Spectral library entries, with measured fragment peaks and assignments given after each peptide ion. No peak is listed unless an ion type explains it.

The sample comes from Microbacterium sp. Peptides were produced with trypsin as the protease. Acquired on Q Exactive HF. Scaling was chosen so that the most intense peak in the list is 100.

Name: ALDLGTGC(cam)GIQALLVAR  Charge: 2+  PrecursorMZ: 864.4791
300.15/100 b3
1315.71/81 y13
1157.64/69 y11
770.49/50 y7
157.13/49 a2
185.13/44 b2
940.60/40 y9
246.16/36 y2
1100.62/32 y10
345.22/32 y3
175.12/31 y1
1258.69/30 y12
458.31/25 y4
201.12/22 internal LD-28
642.43/15 y6
171.11/10 internal LG
571.39/9 y5
229.12/9 internal LD
Match confidence: 99%

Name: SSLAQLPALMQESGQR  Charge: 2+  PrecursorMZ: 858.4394
1116.55/100 y10
1229.62/16 y11
270.14/12 b3-18
359.19/10 b4
175.12/10 y1
288.15/9 b3
1357.69/7 y12
835.37/7 y7
200.10/7 internal AQ
600.34/6 b6
185.13/6 internal LA
583.31/5 b6-17
313.19/3 internal LAQ
487.25/3 b5
469.24/2 b5-18
242.15/2 internal QL
186.09/2 internal GQ
1019.49/2 y9
582.32/2 b6-18
447.23/2 y4
Match confidence: 99%